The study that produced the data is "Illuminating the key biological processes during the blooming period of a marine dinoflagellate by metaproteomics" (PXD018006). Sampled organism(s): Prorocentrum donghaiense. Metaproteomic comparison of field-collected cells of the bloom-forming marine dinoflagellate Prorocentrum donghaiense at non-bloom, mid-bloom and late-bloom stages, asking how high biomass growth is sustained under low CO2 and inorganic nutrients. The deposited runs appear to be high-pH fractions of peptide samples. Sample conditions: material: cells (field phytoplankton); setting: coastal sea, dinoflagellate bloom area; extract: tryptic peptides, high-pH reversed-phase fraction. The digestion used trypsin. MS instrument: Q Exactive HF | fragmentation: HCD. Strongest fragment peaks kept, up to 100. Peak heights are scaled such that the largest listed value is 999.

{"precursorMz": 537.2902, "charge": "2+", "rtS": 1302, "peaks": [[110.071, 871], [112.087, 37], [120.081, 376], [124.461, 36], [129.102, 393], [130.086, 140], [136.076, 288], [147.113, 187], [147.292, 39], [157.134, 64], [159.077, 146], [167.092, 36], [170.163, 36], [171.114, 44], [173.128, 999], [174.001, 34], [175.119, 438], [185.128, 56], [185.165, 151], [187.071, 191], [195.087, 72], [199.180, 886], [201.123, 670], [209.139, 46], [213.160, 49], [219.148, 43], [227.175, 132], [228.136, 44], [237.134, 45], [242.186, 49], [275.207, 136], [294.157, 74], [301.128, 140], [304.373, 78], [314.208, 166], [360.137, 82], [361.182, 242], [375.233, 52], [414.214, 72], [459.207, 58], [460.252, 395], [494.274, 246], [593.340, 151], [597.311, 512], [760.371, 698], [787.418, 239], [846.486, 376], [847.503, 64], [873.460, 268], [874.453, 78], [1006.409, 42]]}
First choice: SLIYHVGER
Est. probability: 99%
Competing matches: n/a
Modified residues: none
Molecular formula: C48H76N14O14
Monoisotopic mass: 1072.5665 Da
Precursor mass error: -0.6 ppm
Intensity explained: 68%
Backbone bonds with an ion: 6 of 8
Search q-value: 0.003
Source protein: Bestrophin homolog (PCOR1329_LOCUS55553, A0ABN9V816)
Location: 134-142
Observed mass: 1072.566 Da
Residues the ladder does not order: S1-L2, G7-E8
Annotated peaks: [(110.071, "imm. H"), (112.087, "imm. R-NH3"), (136.076, "imm. Y"), (159.077, "GE-CO internal"), (173.128, "a2"), (175.119, "y1"), (187.071, "GE internal"), (199.180, "LI-CO internal"), (201.123, "b2"), (209.139, "HV-CO internal"), (227.175, "LI internal"), (237.134, "HV internal"), (294.157, "HVG internal"), (301.128, "YH internal"), (314.208, "b3"), (361.182, "y3"), (414.214, "IYH internal"), (460.252, "y4"), (597.311, "y5"), (760.371, "y6"), (873.460, "y7")]